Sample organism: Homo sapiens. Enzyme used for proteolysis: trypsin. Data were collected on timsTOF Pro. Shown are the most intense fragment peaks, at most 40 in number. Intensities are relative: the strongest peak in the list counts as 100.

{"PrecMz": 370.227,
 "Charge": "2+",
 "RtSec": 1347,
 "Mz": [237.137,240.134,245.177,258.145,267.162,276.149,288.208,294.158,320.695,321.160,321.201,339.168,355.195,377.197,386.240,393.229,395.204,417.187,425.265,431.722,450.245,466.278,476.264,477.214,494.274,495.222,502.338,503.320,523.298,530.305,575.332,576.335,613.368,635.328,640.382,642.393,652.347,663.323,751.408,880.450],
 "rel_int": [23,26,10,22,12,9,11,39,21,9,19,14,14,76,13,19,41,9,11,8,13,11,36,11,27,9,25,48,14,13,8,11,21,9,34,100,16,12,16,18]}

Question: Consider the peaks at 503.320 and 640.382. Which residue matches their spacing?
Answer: Measured gap 137.062 versus residue mass 137.059: a match to histidine (H).

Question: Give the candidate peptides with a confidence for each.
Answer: VHGVTVK, probability 98%

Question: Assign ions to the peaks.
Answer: 237.14 (b2), 240.13 (int(GVT-H2O)), 258.15 (int(GVT)), 276.15 (b3-H2O), 294.16 (b3), 320.70 (y6(2+)), 393.23 (b4), 395.20 (int(HGVT)), 466.28 (a5), 476.26 (b5-H2O), 494.27 (b5), 503.32 (y5), 575.33 (b6-H2O), 640.38 (y6)

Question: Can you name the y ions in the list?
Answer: y5 and y6.

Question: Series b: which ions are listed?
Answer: b2, b3, b4 and b5.

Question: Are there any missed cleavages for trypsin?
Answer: Missed cleavages: none.